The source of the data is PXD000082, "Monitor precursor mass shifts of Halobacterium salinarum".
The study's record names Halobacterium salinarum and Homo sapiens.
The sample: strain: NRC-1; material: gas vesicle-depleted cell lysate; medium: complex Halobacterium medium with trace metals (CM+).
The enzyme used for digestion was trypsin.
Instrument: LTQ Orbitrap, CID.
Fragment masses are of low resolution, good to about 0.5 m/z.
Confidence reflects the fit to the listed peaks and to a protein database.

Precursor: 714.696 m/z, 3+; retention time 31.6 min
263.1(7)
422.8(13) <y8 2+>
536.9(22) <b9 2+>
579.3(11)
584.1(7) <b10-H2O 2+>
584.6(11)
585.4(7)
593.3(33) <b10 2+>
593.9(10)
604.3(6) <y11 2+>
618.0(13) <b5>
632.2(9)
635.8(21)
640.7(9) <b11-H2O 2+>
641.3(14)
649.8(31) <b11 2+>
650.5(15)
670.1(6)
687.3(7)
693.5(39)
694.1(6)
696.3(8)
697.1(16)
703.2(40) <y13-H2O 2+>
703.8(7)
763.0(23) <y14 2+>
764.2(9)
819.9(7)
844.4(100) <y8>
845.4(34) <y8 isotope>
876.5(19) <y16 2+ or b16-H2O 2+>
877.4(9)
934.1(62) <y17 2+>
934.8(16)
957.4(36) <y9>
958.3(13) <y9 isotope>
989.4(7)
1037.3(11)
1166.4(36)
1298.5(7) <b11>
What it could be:
1. M[Oxidation]QDNITTDHIIPATSDILK, 90%
Modifications: oxidation on M1
Molecular formula: C91H152N24O33S
Explained intensity: 62%
Bonds covered: 6 of 18
Protein match: Aconitase (can, Q9HMF1)
Protein positions: 482-500
Species: Halobacterium salinarum
Neutral mass: 2141.066 Da
Stretches of unproven order: M1-Q2, D3-I5, T6-D8, P12-K19